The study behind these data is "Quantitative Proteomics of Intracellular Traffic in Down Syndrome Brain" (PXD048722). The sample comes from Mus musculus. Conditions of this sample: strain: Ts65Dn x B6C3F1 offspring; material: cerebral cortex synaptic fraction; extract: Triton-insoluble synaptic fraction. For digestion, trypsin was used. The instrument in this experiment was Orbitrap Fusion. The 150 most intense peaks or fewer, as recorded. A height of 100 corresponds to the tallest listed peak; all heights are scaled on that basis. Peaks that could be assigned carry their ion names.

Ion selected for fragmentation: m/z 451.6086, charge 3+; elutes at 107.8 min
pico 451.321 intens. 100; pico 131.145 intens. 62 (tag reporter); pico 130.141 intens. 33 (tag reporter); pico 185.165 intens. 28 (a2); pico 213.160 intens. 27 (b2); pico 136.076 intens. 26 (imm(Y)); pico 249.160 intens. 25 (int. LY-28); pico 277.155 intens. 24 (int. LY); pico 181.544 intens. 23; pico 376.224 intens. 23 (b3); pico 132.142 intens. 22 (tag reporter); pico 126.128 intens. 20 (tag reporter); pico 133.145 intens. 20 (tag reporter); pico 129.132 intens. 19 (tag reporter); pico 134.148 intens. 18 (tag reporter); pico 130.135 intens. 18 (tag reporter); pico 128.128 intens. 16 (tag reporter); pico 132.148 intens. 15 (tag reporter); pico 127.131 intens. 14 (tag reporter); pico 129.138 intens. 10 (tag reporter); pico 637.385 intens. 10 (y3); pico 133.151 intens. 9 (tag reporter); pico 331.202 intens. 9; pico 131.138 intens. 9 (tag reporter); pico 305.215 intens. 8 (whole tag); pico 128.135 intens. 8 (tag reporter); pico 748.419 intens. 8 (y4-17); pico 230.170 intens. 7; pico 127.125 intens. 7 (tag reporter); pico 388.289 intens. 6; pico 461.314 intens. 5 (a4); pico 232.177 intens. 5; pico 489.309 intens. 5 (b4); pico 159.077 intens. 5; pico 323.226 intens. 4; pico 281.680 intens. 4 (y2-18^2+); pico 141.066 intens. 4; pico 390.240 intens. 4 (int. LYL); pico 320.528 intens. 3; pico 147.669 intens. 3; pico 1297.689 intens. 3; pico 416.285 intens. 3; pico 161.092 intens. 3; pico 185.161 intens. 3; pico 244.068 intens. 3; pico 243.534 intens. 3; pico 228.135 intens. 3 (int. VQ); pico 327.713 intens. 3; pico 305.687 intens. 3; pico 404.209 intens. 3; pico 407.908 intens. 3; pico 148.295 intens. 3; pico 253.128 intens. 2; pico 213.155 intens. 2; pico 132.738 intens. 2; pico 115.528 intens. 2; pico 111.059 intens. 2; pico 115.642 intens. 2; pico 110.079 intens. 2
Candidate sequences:
1) VLYLVQGEK(tmtpro) (0.95)
Modified residues: a TMTpro tag on K9
Chemical formula: C57[13C]7H106N12[15N]2O17
Error: +0.3 ppm
Explained intensity: 70%
Protein match: Dynactin subunit 4 (Dctn4, Q8CBY8)
Organism: Mus musculus
Observed mass: 1351.804 Da